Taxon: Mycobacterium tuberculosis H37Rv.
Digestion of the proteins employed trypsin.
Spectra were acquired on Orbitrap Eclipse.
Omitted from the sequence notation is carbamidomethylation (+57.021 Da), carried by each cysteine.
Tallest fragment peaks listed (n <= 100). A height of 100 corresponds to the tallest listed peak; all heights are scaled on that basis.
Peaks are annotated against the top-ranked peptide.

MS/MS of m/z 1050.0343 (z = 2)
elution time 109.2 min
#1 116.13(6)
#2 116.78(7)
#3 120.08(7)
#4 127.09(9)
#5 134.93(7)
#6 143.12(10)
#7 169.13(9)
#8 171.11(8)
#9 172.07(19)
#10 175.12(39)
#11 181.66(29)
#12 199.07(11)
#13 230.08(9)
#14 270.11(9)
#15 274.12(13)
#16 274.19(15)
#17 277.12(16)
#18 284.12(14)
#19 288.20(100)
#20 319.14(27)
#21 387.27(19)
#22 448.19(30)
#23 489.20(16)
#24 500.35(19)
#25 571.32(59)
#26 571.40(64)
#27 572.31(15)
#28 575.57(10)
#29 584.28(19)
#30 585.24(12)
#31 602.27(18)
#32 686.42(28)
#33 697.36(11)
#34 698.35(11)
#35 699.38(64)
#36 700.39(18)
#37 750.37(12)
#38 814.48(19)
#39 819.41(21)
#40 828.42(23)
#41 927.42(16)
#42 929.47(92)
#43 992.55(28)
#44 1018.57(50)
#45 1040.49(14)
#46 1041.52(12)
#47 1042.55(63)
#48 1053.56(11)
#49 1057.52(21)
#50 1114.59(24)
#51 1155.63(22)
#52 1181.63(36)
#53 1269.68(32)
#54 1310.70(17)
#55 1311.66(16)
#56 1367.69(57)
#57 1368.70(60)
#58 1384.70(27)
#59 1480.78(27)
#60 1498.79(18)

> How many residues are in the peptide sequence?
Peptide length = 20 residues.

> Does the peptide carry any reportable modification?
No, none.

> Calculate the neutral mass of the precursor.
By the relation M = (m/z − 1.00728) × 2, M is 2098.054 Da.

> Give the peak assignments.
175.12 [y1 +R], 288.20 [y2 +L], 571.32 [y5 +PAD], 699.38 [y7 +GA], 828.42 [y8 +E], 929.47 [y9 +T], 1042.55 [y10 +I], 1155.63 [y11 +L], 1269.68 [y12 +N], 1384.70 [y13 +D], 489.20 [b5], 602.27 [b6 +L], 1057.52 [b10], 1367.69 [y13-NH3], 1480.78 [y14-NH3], 199.07 [b2-H2O], 270.11 [b3-H2O], 584.28 [b6-H2O], 585.24 [b6-NH3], 697.36 [b7-H2O], 927.42 [b9-NH3], 1040.49 [b10-NH3], 1041.52 [parent-NH3^2+], 230.08 [internal DN], 284.12 [internal PAD], 1368.70 [y13-NH3 M+1]

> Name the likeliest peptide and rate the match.
DTANSLLDNLITEGAPADLR
Estimated probability: 0.99
Close rivals: none close